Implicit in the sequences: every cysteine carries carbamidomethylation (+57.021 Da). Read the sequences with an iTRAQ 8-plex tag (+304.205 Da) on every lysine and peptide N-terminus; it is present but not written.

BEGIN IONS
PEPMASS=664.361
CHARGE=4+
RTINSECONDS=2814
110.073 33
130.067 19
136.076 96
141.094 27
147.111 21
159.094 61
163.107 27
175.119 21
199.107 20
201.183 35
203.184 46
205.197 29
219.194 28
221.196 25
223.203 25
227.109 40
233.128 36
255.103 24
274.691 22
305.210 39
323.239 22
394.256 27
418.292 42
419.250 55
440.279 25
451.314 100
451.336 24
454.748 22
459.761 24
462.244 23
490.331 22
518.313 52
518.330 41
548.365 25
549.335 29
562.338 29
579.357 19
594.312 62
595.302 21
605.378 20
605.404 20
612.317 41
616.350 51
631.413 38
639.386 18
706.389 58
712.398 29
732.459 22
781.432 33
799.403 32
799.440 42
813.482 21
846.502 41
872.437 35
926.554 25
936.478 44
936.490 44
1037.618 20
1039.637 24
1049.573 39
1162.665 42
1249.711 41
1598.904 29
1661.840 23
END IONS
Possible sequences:
#1 IMYSHLISYFPEYTGPK | near certain, 99%
Mods: only the fixed ones | Formula: C112[13C]14H188N26[15N]2O32S | Calculated mass: 2653.4076 Da | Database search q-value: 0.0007 | From protein: Guanine nucleotide-binding protein subunit alpha (GNA14, A0ABI7XRH4) | Measured neutral mass: 2653.415 Da
Labelled peaks: 451.314 [y1] | 548.365 [y2] | 274.691 [y2^2] | 605.404 [y3] | 418.292 [b1] | 549.335 [b2] | 712.398 [b3] | 799.440 [b4] | 936.490 [b5] | 1049.573 [b6] | 1162.665 [b7] | 1249.711 [b8] | 781.432 [b4-H2O] | 616.350 [b8-H2O^2] | 110.073 [imm H] | 136.076 [imm Y] | 305.210 [intact tag]

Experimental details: Source organism: Felis catus. Recorded for this sample: time: 7 days post-infection. Protein cleavage by trypsin. What were the spectra measured on? TripleTOF 5600.